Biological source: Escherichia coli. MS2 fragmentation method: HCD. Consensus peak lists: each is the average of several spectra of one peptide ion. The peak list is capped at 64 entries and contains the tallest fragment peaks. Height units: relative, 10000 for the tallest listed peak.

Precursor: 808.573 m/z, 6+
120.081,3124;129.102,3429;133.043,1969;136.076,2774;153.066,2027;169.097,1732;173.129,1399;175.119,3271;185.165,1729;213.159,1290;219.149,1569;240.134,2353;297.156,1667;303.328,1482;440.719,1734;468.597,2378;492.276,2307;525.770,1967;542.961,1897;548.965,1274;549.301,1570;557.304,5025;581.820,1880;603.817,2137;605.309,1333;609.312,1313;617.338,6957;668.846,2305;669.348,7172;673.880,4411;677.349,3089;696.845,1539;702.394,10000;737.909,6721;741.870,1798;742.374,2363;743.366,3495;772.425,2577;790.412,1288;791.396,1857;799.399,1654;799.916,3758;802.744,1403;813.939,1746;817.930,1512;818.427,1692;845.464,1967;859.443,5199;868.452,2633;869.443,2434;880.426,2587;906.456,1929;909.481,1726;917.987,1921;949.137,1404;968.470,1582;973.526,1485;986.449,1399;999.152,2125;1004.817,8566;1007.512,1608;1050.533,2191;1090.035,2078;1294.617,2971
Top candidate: KLNNQGHSIGIALGAC[+57.0215]TVPAAGKPSFTLADNEMEFGVGIHGEPGIDR
Confidence: 90%
Alternative assignments: nothing close
PTMs: carbamidomethylation on C16; Formula: C210H333N61O67S2; Calculated mass: 4845.3967 Da; From protein: PEP-dependent dihydroxyacetone kinase, dihydroxyacetone-binding subunit DhaK (dhaK, P76015); Protein positions: 179-225; Order not fixed by the main ion series: K1-I11, P19-K23, P24-A29, D30-M33, G36-V37, G38-I39, G41-E42, P43-D46
Fragment matches: Imm-F 120.081 | Imm-C(cam) 133.043 | internal-PA 169.097 | y1 175.119 | internal-PAA 240.134 | internal-PAAG 297.156 | y8++ 440.719 | b14+++ 468.597 | b15+++ 492.276 | y10++ 525.770 | y5 557.304 | b11++ 581.820 | y12++ 603.817 | b12++ 617.338 | b13++ 673.880 | y13++ 677.349 | b14++ 702.394 | b15++ 737.909 | y14++ 741.870 | y14++ M+1 742.374 | y7 743.366 | b16++ 817.930 | b16++ M+1 818.427 | b17-H2O++ 859.443 | b17++ 868.452 | y8 880.426 | b18++ 917.987 | y18++ 986.449 | y29+++ 1004.817 | y10 1050.533 | y24++ 1294.617